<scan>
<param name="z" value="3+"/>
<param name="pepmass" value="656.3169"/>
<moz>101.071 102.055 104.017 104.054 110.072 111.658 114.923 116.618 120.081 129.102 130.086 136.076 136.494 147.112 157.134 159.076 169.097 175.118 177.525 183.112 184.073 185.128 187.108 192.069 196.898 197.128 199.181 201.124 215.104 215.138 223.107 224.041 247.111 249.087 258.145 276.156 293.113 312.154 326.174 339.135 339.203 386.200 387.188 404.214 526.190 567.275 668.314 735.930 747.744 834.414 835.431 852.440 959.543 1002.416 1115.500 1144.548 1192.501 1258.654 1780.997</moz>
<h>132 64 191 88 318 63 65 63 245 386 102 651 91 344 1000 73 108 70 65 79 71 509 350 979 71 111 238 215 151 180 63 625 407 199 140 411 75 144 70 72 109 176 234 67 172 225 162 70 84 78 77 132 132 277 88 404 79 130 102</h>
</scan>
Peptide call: unassigned
Observed mass: 1965.929 Da

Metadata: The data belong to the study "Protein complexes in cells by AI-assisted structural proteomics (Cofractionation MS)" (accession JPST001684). Sample species: Bacillus subtilis subsp. subtilis str. 168. Experimental condition: strain: 168. Proteolysis was carried out with trypsin. For these measurements the instrument was Q Exactive.